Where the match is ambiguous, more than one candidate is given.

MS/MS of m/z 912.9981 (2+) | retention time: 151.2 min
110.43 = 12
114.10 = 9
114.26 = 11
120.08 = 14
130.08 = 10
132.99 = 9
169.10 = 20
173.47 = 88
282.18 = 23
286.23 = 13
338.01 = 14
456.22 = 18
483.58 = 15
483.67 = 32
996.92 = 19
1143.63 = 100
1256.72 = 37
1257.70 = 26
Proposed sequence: TADPAILPNVLIC[+58.0055]LASR
Certainty: about even, 60%
Not ruled out: nothing close
Measured neutral mass: 1823.982 Da
Annotation: int. PAI at 282.18; b_5 at 456.22; y_10 at 1143.63; y_11 at 1256.72

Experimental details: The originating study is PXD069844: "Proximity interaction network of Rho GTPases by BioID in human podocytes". Sampled organism(s): Homo sapiens. The sample: material: immortalized podocytes, streptavidin pulldown; treatment: BioID bait Cdc42; genotype: wild type. Proteins were cut into peptides with trypsin. Analysis was carried out on Orbitrap Fusion.